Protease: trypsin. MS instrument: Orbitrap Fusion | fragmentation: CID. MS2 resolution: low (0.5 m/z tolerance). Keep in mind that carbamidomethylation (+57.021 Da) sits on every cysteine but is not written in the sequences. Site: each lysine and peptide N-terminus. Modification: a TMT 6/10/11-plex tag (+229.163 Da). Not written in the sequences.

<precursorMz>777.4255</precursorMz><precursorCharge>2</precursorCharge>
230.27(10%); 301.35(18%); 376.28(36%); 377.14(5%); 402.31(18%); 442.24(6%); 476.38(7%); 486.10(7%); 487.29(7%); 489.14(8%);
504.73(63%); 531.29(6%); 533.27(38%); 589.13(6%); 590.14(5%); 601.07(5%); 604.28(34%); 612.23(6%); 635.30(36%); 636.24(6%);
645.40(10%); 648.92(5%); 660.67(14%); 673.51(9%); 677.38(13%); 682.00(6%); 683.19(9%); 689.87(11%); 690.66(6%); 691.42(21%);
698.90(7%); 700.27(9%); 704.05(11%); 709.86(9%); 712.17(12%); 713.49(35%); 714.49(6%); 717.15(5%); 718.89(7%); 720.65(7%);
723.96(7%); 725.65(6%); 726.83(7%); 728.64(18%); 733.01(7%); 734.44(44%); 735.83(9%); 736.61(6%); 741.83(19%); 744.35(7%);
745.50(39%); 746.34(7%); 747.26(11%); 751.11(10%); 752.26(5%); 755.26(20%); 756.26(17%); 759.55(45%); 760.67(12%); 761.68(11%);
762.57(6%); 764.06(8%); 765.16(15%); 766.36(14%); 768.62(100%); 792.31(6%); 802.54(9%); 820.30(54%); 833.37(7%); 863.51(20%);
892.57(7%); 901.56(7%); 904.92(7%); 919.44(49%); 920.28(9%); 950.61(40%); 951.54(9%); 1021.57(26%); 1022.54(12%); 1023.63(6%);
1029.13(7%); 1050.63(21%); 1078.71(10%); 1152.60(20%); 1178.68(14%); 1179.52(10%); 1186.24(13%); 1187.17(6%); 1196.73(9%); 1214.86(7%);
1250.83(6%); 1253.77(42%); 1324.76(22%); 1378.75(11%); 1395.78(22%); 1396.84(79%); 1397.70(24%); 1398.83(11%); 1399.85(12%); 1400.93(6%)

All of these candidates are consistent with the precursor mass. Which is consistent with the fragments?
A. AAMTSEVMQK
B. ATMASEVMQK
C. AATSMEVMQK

Option B. b and y ions that find a matching peak: 14 for A, 18 for B and 12 for C.

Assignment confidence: confident, 99%
Peak identities: {"768.62": "p-H2O^2", "820.30": "b6", "919.44": "b7", "734.44": "y4", "1253.77": "y9", "950.61": "y6", "533.27": "b3", "376.28": "y1", "635.30": "y3", "604.28": "b4", "1021.57": "y7", "691.42": "b5", "1050.63": "b8", "863.51": "y5", "1152.60": "y8", "402.31": "b2", "301.35": "b1", "1178.68": "b9", "1022.54": "y7 isotope", "1179.52": "b9 isotope", "920.28": "b7 isotope", "802.54": "b6-H2O", "951.54": "y6 isotope", "487.29": "y2-NH3", "901.56": "b7-H2O", "636.24": "y3 isotope", "377.14": "y1 isotope"}